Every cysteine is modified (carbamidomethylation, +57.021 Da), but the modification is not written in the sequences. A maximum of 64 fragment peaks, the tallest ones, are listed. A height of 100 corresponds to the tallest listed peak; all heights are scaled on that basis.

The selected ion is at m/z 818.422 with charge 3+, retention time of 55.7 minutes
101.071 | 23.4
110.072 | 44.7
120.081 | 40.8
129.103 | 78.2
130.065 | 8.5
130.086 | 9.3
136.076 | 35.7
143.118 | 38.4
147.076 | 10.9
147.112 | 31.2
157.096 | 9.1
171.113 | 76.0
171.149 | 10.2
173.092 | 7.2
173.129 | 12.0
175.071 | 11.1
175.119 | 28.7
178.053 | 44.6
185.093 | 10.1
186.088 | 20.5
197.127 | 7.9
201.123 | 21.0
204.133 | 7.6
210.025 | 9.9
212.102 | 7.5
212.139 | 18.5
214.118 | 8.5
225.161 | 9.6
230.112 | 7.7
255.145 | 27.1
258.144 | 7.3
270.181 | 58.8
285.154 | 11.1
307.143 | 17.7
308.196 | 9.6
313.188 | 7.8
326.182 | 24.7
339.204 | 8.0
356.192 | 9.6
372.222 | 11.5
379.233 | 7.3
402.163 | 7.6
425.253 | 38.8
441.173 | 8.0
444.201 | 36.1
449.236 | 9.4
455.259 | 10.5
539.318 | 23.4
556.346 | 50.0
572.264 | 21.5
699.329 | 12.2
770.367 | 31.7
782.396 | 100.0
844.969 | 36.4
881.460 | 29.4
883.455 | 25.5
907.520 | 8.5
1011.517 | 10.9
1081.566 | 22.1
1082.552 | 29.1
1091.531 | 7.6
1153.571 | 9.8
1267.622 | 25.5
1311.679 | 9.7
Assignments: [(147.112, "y1"), (307.143, "y2"), (444.201, "y3"), (572.264, "y4"), (782.396, "y6"), (881.460, "y7"), (1081.566, "y9"), (844.969, "y15 2+"), (175.071, "b2"), (1153.571, "b23 2+"), (129.103, "y1-H2O"), (130.086, "y1-NH3"), (402.163, "b5-H2O"), (147.076, "a2"), (258.144, "internal GLS"), (308.196, "internal PPL"), (339.204, "internal PLQ"), (379.233, "internal PPLA"), (101.071, "imm Q"), (110.072, "imm H")]
Top hit: SSSGTGLSSPPLATQTVVPLQHCK as its M+1 isotope, fairly high
PTMs: only the fixed ones
Elemental formula: C104H174N30O36S
Theoretical neutral mass: 2451.2428 Da
Matched intensity: 37%
Bond coverage: 9 of 23
Protein: Transmembrane protein 39B (TMEM39B, Q9GZU3)
Location: 45-68
Order not fixed by the main ion series: S3-S9, P10-Q15, T16-V17, P19-L20

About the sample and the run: The sample originates from Homo sapiens. Sample conditions: material: colon tissue; method: LC-MS/MS, Q Exactive HF. The peptides result from digestion with trypsin. Fragmentation: HCD.